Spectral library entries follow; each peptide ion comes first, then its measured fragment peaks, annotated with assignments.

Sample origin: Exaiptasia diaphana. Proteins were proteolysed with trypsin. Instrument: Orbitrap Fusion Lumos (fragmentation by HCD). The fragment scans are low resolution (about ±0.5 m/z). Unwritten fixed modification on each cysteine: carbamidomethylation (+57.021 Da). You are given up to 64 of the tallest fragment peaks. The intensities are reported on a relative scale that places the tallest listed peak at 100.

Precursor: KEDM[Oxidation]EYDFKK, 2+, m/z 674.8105
129.1; 100 [y1-H2O] / 130.1; 21 / 143.1; 18 / 147.1; 29 [y1] / 171.0; 10 / 175.1; 8 /
240.1; 11 [b2-H2O] / 245.0; 8 / 275.2; 13 [y2] / 276.0; 14 / 286.1; 8 / 373.1; 9 [b3] /
375.2; 7 / 422.3; 25 [y3] / 423.3; 9 [y3 13C] / 538.2; 9 / 539.2; 8 / 575.3; 8 /
578.3; 12 / 584.9; 11 / 592.7; 7 [b9-H2O 2+] / 593.9; 8 / 610.8; 18 [y9 2+] / 611.8; 10 /
619.2; 7 / 623.0; 9 / 630.5; 8 / 631.3; 9 / 634.0; 21 / 635.0; 12 /
637.3; 10 / 642.9; 52 / 643.8; 16 / 649.2; 14 [b5] / 655.2; 11 / 657.3; 17 /
658.3; 9 / 665.9; 33 [prec-H2O 2+] / 666.9; 22 / 720.3; 8 / 763.2; 10 / 812.2; 8 [b6] /
830.5; 8 / 850.2; 17 / 863.2; 15 / 912.3; 7 / 927.3; 31 [b7] / 928.2; 15 [b7 13C] /
929.3; 10 / 937.3; 30 / 1010.3; 12 / 1011.2; 8 / 1027.3; 12 / 1028.4; 10 /
1066.3; 9 / 1074.3; 14 [b8] / 1075.3; 14 / 1091.3; 12 [y8] / 1092.3; 8 [y8 13C] / 1138.4; 10 /
1139.4; 8 / 1156.4; 14 / 1181.3; 22 / 1220.4; 8 [y9]
Estimated confidence: 0.99

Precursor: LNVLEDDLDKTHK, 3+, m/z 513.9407
120.1; 17 / 129.2; 33 [y1-H2O] / 130.1; 16 / 136.1; 13 / 143.1; 16 / 147.1; 19 [y1] /
159.1; 11 / 177.1; 20 / 183.1; 19 / 185.1; 26 / 186.2; 35 / 187.1; 14 /
200.1; 12 [a2] / 201.1; 13 / 211.2; 19 [b2-NH3] / 215.1; 19 / 228.1; 35 [b2] / 243.1; 20 /
254.1; 12 / 265.2; 12 / 276.2; 13 / 282.2; 13 / 283.2; 100 / 284.2; 26 /
296.1; 14 / 299.1; 12 [a3] / 303.2; 12 / 311.2; 68 / 312.2; 20 / 314.1; 13 /
327.2; 14 [b3] / 365.1; 12 / 367.2; 14 [y3-H2O] / 379.1; 13 / 382.2; 40 / 383.1; 22 /
384.2; 12 / 385.2; 12 [y3] / 428.3; 15 / 435.4; 11 / 443.2; 14 / 450.3; 13 /
468.2; 13 / 482.5; 13 / 486.2; 38 [y8 2+] / 490.8; 17 / 495.2; 14 [y4-H2O] / 496.2; 44 [y4-NH3] /
497.2; 17 [y4-NH3 13C] / 504.4; 12 / 505.5; 13 [b9-H2O 2+] / 541.6; 18 / 542.4; 13 / 550.8; 30 [y9 2+] /
598.4; 14 / 607.2; 22 [y10 2+] / 607.9; 24 / 656.6; 14 / 657.4; 18 / 705.4; 12 /
713.6; 14 / 757.3; 21 / 971.3; 13 [y8] / 1100.4; 14 [y9]
Estimated confidence: 0.99